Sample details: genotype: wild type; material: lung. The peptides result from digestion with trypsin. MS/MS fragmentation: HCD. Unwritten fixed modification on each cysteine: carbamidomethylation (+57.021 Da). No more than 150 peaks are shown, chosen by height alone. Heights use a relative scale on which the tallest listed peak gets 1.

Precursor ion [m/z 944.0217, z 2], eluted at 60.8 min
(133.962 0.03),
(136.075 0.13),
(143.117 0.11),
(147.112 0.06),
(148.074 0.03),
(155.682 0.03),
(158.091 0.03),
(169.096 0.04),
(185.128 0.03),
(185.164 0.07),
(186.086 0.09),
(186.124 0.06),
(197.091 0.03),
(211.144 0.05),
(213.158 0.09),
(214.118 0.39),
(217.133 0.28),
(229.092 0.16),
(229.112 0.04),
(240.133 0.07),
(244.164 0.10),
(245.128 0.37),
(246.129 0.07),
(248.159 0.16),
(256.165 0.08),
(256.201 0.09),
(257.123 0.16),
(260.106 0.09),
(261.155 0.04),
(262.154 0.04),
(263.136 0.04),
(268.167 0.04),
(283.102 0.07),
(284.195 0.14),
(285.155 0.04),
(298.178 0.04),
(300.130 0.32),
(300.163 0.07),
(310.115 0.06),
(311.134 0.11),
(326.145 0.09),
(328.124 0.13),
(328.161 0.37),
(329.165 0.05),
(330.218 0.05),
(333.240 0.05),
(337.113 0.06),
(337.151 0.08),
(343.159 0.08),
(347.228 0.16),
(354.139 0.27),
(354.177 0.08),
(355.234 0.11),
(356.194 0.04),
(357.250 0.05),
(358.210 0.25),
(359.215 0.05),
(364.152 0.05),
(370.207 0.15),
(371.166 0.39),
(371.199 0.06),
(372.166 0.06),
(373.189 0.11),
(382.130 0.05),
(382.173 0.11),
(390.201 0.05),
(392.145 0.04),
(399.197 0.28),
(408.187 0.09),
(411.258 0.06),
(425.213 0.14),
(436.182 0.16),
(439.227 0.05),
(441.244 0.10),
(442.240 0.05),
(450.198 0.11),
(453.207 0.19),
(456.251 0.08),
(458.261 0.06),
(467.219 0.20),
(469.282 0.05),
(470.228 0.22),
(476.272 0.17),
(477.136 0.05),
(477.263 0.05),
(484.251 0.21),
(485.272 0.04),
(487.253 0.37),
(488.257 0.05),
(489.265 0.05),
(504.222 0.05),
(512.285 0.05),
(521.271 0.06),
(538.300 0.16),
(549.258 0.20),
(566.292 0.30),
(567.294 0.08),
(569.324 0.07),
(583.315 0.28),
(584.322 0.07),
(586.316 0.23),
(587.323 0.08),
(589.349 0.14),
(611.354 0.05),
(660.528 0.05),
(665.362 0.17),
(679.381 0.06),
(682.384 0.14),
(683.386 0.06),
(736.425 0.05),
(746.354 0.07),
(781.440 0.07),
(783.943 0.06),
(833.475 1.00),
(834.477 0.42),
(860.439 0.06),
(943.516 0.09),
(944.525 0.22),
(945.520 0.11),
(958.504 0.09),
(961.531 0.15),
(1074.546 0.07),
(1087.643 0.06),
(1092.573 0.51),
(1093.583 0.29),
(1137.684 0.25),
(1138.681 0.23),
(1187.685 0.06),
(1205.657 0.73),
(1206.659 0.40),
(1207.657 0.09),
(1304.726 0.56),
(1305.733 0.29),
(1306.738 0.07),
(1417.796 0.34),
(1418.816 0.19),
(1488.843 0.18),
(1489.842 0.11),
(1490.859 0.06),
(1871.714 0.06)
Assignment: VNNAALVIMQPFLEVTK - secure
Modified residues: none
Molecular formula: C86H143N21O24S
Error: -2.5 ppm
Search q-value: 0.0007
Termini: one end was not made by the enzyme
Order not fixed by the main ion series: V1-N2
Assignments:
y1 147.112
y2 248.159
y3 347.228
y4 476.272
y5 589.349
y6 736.425
y7 833.475
y8 961.531
y9 1092.573
y10 1205.657
y11 1304.726
y12 1417.796
y13 1488.843
b2 214.118
b3 328.161
b4 399.197
b5 470.228
b6 583.315
b7 682.384
y4-H2O 458.261
y9-H2O 1074.546
b2-NH3 197.091
b3-NH3 311.134
b4-NH3 382.173
b5-NH3 453.207
b6-NH3 566.292
b7-NH3 665.362
a2 186.124
a3 300.163
a5 442.240
internal NA-CO 158.091
internal AL 185.128
internal LV-CO 185.164
internal NA 186.086
internal LV 213.158
internal PF-CO 217.133
internal NN 229.092
internal PF 245.128
internal AAL 256.165
internal NAA 257.123
internal MQ 260.106
internal ALV 284.195
internal NNA 300.130
internal AALV 355.234
internal PFL 358.210
internal NAAL 370.207
internal NNAA 371.166
internal IMQ 373.189
internal FLE 390.201
internal PFLE 487.253
internal MQPF 504.222
internal PF 13C 246.129
b3 13C 329.165
internal PFL 13C 359.215
internal NNAA 13C 372.166
internal PFLE 13C 488.257
b6-NH3 13C 567.294
b6 13C 584.322
b7 13C 683.386
y7 13C 834.477
y9 13C 1093.583
y10 13C 1206.659
y10 13C2 1207.657
y11 13C 1305.733
y11 13C2 1306.738
y13 13C 1489.842